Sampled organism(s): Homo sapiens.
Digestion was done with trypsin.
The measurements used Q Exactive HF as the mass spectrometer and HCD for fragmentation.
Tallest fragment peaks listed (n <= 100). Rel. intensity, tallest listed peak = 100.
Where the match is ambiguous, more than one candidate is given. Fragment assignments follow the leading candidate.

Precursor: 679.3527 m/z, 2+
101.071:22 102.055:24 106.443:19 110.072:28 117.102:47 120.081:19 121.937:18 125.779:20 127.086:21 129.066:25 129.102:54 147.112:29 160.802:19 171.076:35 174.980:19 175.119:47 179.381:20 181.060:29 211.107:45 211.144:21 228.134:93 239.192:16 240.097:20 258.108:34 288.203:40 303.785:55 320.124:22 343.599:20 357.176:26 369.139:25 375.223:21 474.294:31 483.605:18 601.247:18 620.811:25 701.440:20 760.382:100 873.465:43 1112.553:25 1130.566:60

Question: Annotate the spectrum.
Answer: y1 147.112, y3 375.223, y4 474.294, y7 760.382, y8 873.465, y10 1130.566, b2 228.134, b3 357.176, y1-H2O 129.102, y10-H2O 1112.553, y11-H2O(2+) 620.811, b2-NH3 211.107, imm(Q) 101.071, imm(E) 102.055

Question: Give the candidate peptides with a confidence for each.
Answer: VQEQLGNDVVEK
Conf.: almost certain

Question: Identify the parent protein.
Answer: Phosphomannomutase 2 (PMM2, O15305), residues 52 to 63.

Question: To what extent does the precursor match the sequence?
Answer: Using the theoretical m/z of 679.3515, one obtains an error of +1.7 ppm.

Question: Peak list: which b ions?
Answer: b2 and b3.